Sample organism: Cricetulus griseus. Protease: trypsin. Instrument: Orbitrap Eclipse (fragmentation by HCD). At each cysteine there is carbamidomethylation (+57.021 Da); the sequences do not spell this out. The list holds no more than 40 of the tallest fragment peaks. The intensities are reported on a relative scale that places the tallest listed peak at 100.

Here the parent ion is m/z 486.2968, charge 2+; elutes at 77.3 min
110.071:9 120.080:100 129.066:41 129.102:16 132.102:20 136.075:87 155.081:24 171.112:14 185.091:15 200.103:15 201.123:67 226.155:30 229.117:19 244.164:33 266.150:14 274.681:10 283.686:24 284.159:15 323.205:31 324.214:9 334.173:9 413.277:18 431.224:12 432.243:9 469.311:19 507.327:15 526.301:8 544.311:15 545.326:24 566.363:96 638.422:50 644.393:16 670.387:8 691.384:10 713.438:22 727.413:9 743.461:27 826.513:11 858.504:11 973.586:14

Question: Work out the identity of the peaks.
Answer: y1 at 132.102 | imm. Y at 136.075 | b2 at 171.112 | internal PKP at 323.205 | b3 at 334.173 | y4 at 413.277 | b4 at 431.224 | internal PKPAL at 507.327 | y6 at 638.422 | b7 at 727.413 | y8 at 858.504

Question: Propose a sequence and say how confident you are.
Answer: IGYPKPALL, confident, 99%

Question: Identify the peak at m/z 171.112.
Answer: The m/z 171.112 peak is b2, meaning the first 2 residues (IG), charge 1+.

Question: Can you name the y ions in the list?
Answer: y1, y4, y6 and y8.

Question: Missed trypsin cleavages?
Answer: No site was missed.

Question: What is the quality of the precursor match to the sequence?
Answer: With a calculated m/z of 486.2999, the error comes to -6.3 ppm.